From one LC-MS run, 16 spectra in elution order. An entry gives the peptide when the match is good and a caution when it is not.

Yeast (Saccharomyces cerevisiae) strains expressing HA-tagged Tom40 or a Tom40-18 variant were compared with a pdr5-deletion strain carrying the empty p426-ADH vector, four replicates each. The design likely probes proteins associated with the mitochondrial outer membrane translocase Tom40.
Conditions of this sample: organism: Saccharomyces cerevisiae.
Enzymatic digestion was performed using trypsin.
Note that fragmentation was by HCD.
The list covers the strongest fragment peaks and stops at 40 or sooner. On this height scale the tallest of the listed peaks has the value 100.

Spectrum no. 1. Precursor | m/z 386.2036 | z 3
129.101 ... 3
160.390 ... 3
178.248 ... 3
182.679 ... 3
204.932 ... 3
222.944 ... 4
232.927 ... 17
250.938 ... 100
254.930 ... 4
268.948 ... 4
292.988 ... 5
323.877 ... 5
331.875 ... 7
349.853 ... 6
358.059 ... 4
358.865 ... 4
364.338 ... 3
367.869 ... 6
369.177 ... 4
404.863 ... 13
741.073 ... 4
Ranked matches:
- KKYC[+71.0371]LTC[+71.0371]R, probability 0.90
Observed mass: 1155.589 Da
Peak labels: b2^2+ = 129.10; y5^2+ = 369.18

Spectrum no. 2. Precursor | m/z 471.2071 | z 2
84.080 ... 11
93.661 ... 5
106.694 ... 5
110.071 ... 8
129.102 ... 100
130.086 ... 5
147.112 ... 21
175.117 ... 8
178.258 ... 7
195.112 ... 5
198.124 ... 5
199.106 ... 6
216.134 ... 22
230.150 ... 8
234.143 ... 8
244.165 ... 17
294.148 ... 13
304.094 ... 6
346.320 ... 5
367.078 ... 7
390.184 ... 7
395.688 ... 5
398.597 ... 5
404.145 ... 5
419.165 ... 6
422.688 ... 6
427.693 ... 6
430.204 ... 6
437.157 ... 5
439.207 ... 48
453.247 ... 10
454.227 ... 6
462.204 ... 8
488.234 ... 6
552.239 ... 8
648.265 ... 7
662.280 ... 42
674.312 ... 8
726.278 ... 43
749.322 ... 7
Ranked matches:
- SKC[+71.0371]EEM[+15.9949]K, probability 0.90
Observed mass: 940.400 Da
Peak labels: Imm-K-17 = 84.08; y1-18 = 129.10; y1-17 = 130.09; y1 = 147.11; b2-18 = 198.12; b2-17 = 199.11; b2 = 216.13; y2-64 = 230.15; y2 = 294.15; b3 = 390.18; y6^2+ = 427.69; parent-64^2+ = 439.21; parent-18^2+ = 462.20; y4-64 = 488.23; y4 = 552.24; b5 = 648.27; y5-64 = 662.28; y5 = 726.28

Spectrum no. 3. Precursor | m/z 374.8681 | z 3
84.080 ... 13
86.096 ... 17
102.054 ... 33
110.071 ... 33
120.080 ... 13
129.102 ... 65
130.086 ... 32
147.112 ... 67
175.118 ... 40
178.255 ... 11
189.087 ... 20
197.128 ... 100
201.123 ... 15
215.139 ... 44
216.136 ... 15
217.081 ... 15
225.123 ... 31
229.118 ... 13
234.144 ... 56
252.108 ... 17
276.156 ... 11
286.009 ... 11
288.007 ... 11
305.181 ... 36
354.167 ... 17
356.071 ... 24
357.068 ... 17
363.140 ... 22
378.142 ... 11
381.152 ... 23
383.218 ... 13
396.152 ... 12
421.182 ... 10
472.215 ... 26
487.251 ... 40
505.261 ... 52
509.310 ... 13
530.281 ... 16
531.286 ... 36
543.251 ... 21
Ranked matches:
- GREEAASFKK, probability 0.90
Formula: C48H79N15O16; Calculated mass: 1121.5829 Da; Observed mass: 1121.582 Da
Peak labels: Imm-K-17 = 84.08; Imm-E = 102.05; Imm-F = 120.08; y1-18 = 129.10; y1-17 = 130.09; y1 = 147.11; b4 = 472.22; y4 = 509.31; b5 = 543.25

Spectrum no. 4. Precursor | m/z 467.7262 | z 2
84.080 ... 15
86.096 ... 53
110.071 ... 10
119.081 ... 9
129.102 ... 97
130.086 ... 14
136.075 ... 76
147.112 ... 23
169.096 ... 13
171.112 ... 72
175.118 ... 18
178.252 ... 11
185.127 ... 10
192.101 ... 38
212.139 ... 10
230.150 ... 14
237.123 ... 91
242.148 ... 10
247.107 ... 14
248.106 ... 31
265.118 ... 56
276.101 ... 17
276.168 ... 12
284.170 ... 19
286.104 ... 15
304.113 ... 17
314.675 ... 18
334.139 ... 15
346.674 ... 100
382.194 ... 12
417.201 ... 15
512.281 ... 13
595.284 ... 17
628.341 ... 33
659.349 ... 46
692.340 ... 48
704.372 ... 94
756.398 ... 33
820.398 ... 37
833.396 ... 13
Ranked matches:
- TC[+71.0371]FVEHK, probability 0.90
Observed mass: 933.438 Da
Peak labels: Imm-K-17 = 84.08; Imm-H = 110.07; y1-18 = 129.10; y1-17 = 130.09; y1 = 147.11; a2 = 248.11; b2 = 276.10; y2 = 284.17; y6^2+ = 417.20; y4 = 512.28; y5 = 659.35; y6 = 833.40

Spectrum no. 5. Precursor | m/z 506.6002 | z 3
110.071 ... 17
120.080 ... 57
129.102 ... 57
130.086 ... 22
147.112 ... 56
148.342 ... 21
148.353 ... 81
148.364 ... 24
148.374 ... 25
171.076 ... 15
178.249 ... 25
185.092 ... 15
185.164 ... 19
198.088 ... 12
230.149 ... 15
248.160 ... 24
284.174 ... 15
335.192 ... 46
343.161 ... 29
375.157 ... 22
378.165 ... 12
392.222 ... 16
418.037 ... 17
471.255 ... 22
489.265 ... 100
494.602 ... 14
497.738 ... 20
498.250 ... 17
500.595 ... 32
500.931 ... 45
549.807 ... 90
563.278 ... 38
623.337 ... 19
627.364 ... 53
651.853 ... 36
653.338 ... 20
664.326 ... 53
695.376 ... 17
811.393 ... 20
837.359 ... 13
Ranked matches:
- QSGFGGQTKPVFHK, probability 0.99
Formula: C69H104N20O19; Calculated mass: 1516.7787 Da; Observed mass: 1516.779 Da
Peak labels: Imm-H = 110.07; Imm-F = 120.08; y1-18 = 129.10; y1-17 = 130.09; y1 = 147.11; b2-18 = 198.09; y2 = 284.17; parent-18^3+ = 500.60; parent-17^3+ = 500.93; y10^2+ = 549.81; y11^2+ = 623.34; y5 = 627.36; y12^2+ = 651.85; y13^2+ = 695.38

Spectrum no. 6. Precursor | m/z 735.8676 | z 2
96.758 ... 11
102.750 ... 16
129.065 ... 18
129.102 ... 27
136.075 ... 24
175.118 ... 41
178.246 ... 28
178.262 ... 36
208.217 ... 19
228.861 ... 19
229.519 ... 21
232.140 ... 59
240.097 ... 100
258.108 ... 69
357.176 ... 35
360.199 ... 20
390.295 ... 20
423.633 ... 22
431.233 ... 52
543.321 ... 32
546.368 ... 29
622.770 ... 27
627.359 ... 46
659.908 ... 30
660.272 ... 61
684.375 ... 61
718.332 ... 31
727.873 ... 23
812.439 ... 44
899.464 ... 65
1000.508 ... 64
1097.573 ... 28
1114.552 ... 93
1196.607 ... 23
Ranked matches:
- [Acetyl]-SQVNTSQGPVAQGR, probability 0.99
Formula: C59H99N21O23; Calculated mass: 1469.7223 Da; Observed mass: 1469.721 Da
Peak labels: y1 = 175.12; y2 = 232.14; b2-18 = 240.10; b2 = 258.11; b3 = 357.18; y3 = 360.20; y4 = 431.23; y6 = 627.36; y7 = 684.38; y8 = 812.44; y9 = 899.46; y10 = 1000.51; y11 = 1114.55; y12-17 = 1196.61

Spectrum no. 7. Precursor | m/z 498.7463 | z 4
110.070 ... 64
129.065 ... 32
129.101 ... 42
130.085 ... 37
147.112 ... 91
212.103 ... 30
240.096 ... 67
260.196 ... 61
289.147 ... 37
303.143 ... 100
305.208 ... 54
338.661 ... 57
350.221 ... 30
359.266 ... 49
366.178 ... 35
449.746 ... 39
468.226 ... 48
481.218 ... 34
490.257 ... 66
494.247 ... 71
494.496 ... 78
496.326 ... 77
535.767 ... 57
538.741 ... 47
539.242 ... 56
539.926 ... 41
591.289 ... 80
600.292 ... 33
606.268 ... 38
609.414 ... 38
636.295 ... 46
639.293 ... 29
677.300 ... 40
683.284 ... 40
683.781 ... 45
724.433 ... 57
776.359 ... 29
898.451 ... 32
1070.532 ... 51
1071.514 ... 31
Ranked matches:
- QQTQHAVEGDC[+71.0371]DIHVLK, probability 0.90
Observed mass: 1990.956 Da
Peak labels: Imm-H = 110.07; y1-18 = 129.10; y1-17 = 130.09; y1 = 147.11; b2-17 = 240.10; y2 = 260.20; b5-18^2+ = 303.14; y5^2+ = 305.21; b6-18^2+ = 338.66; IHV internal = 350.22; y3 = 359.27; DIH internal = 366.18; y7^2+ = 449.75; b4-18 = 468.23; parent-18^4+ = 494.25; parent-17^4+ = 494.50; y4 = 496.33; y9^2+ = 535.77; b10-18^2+ = 538.74; b10-18^2+ isotope = 539.24; y10-18^2+ = 591.29; y10^2+ = 600.29; b5-17 = 606.27; y5 = 609.41; b6-17 = 677.30; b12-18^2+ = 683.28; b12-18^2+ isotope = 683.78; y6 = 724.43; y9 = 1070.53

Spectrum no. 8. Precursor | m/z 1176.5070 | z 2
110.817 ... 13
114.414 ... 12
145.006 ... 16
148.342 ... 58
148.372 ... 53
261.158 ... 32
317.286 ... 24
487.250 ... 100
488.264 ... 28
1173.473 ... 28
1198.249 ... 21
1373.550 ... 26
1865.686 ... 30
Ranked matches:
- SHGEVHYYEAEAYDVDPENK, probability 0.60
Observed mass: 2350.999 Da
Peak labels: y2 = 261.16; y4 = 487.25; b10 = 1173.47; b12 = 1373.55

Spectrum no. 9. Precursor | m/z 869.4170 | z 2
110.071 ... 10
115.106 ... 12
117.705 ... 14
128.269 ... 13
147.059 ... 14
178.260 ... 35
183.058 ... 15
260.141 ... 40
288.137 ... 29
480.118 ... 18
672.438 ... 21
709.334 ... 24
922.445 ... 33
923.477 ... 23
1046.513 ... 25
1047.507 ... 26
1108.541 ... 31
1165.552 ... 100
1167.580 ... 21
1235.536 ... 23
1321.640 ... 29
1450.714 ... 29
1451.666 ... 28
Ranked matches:
- LC[+71.0371]EGVGSVNVC[+71.0371]VSSSR, probability 0.90
Observed mass: 1736.819 Da
Peak labels: a2 = 260.14; b2 = 288.14; y6 = 709.33; y8 = 922.45; y10 = 1108.54; y11 = 1165.55; y13 = 1321.64; y14 = 1450.71

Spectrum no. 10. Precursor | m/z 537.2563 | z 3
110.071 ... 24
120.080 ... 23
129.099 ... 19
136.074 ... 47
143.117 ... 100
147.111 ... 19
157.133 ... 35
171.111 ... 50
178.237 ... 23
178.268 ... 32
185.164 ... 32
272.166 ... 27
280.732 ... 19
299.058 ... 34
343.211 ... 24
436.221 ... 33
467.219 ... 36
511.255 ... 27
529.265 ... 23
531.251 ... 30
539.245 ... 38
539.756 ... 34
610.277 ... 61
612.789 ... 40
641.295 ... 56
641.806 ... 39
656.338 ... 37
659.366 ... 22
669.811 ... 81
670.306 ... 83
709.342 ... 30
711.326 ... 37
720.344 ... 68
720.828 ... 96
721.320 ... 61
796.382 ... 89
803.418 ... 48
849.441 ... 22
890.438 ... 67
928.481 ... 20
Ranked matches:
- GLTGGFGSHSVC[+71.0371]GGFR, probability 0.90
Observed mass: 1608.747 Da
Peak labels: Imm-H = 110.07; Imm-F = 120.08; a2 = 143.12; b2 = 171.11; y8^2+ = 467.22; parent-18^3+ = 531.25; y10^2+ = 539.25; y5 = 610.28; y11^2+ = 612.79; y12^2+ = 641.30; y13^2+ = 669.81; y6 = 709.34; y14-18^2+ = 711.33; y7 = 796.38

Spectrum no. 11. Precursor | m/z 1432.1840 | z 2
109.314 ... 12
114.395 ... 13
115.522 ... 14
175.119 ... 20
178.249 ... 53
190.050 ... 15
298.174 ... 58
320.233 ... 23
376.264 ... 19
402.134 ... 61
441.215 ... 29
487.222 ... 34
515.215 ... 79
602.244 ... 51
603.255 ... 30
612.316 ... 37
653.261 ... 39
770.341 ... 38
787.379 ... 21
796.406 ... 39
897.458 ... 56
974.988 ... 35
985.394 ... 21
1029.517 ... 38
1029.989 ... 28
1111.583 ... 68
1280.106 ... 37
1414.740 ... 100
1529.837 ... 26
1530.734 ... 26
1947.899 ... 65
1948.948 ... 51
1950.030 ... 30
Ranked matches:
- [Acetyl]-M[Oxidation]DPLSSVQPASYVGFDTITNQIEHR, probability 0.90
Formula: C124H191N33O43S; Calculated mass: 2862.3494 Da; Observed mass: 2862.353 Da
Peak labels: y1 = 175.12; b1 = 190.05; PLS internal = 298.17; b3 = 402.13; y3 = 441.22; a4 = 487.22; b4 = 515.22; b5 = 602.24; b7-18 = 770.34; y6 = 796.41; y7 = 897.46; y18-18^2+ = 1029.52; y18-17^2+ = 1029.99; y9 = 1111.58

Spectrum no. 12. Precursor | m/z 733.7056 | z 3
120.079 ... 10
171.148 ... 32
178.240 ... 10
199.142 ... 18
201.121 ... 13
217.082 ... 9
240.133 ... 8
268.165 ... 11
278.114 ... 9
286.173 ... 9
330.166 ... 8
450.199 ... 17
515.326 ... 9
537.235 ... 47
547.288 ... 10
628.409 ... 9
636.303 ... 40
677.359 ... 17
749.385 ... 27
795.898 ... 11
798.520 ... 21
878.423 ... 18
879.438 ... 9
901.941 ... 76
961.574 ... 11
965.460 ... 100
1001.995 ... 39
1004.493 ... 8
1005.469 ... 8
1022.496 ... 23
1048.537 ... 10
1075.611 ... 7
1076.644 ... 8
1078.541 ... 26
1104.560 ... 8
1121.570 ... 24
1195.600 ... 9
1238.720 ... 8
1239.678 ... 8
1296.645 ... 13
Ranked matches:
- EKFELFGGNVISELVSC[+71.0371]EK, probability 0.90
Observed mass: 2198.095 Da
Peak labels: Imm-F = 120.08; IS internal = 201.12; SE internal = 217.08; b2-18 = 240.13; ISE internal = 330.17; y3 = 450.20; y4 = 537.24; y5 = 636.30; y6 = 749.39; y7 = 878.42; y8 = 965.46; b9-18 = 1004.49; b9-17 = 1005.47; b9 = 1022.50; y9 = 1078.54; b10 = 1121.57

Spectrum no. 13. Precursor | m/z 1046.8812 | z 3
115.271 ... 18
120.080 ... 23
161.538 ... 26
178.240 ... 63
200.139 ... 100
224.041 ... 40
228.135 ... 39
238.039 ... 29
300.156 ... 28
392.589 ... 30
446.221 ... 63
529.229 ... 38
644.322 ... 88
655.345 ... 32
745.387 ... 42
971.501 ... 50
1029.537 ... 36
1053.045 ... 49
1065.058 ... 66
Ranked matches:
- NIDEGIQQIAIDLIHDHEILLTPTPDSK, probability 0.60
Observed mass: 3137.622 Da
Peak labels: a2 = 200.14; b2 = 228.14; EGI internal = 300.16; y4 = 446.22; b5 = 529.23; y6 = 644.32; y7 = 745.39

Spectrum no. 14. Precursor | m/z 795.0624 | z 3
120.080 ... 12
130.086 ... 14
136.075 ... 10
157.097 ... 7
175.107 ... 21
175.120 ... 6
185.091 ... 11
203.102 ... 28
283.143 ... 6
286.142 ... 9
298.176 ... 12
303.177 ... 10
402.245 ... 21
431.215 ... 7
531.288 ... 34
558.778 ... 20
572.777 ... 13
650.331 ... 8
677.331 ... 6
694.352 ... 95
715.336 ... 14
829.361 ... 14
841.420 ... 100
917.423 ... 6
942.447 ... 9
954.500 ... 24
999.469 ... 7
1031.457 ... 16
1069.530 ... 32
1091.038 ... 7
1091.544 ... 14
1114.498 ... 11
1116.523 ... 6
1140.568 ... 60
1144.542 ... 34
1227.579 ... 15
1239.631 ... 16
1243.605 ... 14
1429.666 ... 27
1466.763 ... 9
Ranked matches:
- TTLDYWHNLVADLFYEVQR, probability 0.99
Formula: C111H159N27O32; Calculated mass: 2382.1644 Da; Observed mass: 2382.165 Da
Peak labels: Imm-F = 120.08; Imm-Y = 136.08; a2 = 175.11; y1 = 175.12; b2-18 = 185.09; b2 = 203.10; VAD internal = 286.14; b3-18 = 298.18; y2 = 303.18; y3 = 402.25; b4 = 431.22; y4 = 531.29; b9^2+ = 572.78; y5-17 = 677.33; y5 = 694.35; b12^2+ = 715.34; y6 = 841.42; b7 = 917.42; y7 = 954.50; b8 = 1031.46; y8 = 1069.53; y17^2+ = 1091.04; y17^2+ isotope = 1091.54; y9 = 1140.57; b9 = 1144.54; y10 = 1239.63; b10 = 1243.61; b12 = 1429.67; y12 = 1466.76

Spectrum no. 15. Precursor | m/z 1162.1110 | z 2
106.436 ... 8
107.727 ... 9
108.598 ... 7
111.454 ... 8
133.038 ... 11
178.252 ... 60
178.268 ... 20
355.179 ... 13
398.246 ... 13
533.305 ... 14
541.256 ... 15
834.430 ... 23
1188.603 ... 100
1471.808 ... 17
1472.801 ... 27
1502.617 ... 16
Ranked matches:
- GGILGYYQGLIPWAWIEASTK, probability 0.60
Observed mass: 2322.207 Da
Peak labels: PWA internal = 355.18; b5 = 398.25; PWAW internal = 541.26; y7 = 834.43; y10 = 1188.60; y13 = 1471.81; y13 isotope = 1472.80

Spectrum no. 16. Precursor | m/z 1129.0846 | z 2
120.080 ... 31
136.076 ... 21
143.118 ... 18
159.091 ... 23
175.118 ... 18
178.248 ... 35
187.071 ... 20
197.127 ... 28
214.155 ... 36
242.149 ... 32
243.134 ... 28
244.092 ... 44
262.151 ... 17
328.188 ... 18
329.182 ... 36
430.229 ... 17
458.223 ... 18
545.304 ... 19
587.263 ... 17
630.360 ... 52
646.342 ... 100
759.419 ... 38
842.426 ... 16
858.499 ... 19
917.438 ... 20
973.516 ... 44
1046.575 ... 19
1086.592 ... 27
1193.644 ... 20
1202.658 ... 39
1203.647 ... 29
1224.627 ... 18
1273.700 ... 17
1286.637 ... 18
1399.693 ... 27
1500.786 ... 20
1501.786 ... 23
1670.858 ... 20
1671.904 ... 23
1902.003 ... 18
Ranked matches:
- GEGITEGLDWLIDVIKEEQL, probability 0.99
Formula: C101H161N23O35; Calculated mass: 2256.1525 Da; Observed mass: 2256.155 Da
Peak labels: Imm-W = 159.09; b2 = 187.07; y2-18 = 242.15; y2-17 = 243.13; b3 = 244.09; IDV internal = 328.19; a5 = 430.23; b5 = 458.22; b6 = 587.26; y5 = 646.34; y6 = 759.42; y7 = 858.50; y8 = 973.52; y9 = 1086.59; b13 = 1399.69; y12 = 1500.79; y12 isotope = 1501.79